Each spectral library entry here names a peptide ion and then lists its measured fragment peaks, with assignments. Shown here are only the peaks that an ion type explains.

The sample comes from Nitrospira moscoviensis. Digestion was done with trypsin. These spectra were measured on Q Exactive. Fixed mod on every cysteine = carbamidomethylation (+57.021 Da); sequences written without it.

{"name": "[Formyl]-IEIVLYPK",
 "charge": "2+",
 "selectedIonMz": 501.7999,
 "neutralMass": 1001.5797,
 "ions": [[70.066, 25, "imm P"], [72.082, 17, "imm V"], [84.045, 20, "imm E-H2O"], [84.081, 13, "imm K-NH3"], [86.097, 100, "imm L/I"], [102.056, 41, "imm E"], [114.092, 8, "a1"], [129.103, 17, "y1-H2O"], [130.087, 6, "y1-NH3"], [136.076, 11, "imm Y"], [142.086, 3, "b1"], [147.113, 9, "y1"], [185.166, 5, "internal IV-CO"], [213.161, 11, "internal IV"], [226.156, 7, "y2-H2O"], [243.134, 3, "a2"], [244.166, 52, "y2"], [271.129, 18, "b2"], [326.244, 4, "internal IVL"], [356.217, 4, "a3"], [384.213, 10, "b3"], [407.232, 12, "y3"], [520.310, 7, "y4"], [619.384, 7, "y5"]]}
Conf.: 0.90

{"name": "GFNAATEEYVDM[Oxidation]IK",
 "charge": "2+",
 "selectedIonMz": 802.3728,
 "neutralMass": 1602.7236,
 "ions": [[120.081, 100, "imm F"], [129.103, 68, "y1-H2O"], [130.087, 33, "y1-NH3"], [136.076, 55, "imm Y"], [147.113, 31, "y1"], [177.103, 73, "a2"], [205.098, 39, "b2"], [319.140, 46, "b3"], [343.237, 17, "y3-CH4SO"], [390.179, 22, "b4"], [407.232, 19, "y3"], [458.264, 16, "y4-CH4SO"], [461.211, 12, "b5"], [522.260, 22, "y4"], [557.332, 12, "y5-CH4SO"], [621.332, 15, "y5"], [720.390, 14, "y6-CH4SO"], [784.399, 17, "y6"], [1079.532, 19, "y9-CH4SO"], [1143.533, 14, "y9"], [1150.562, 14, "y10-CH4SO"]]}
Conf.: 0.99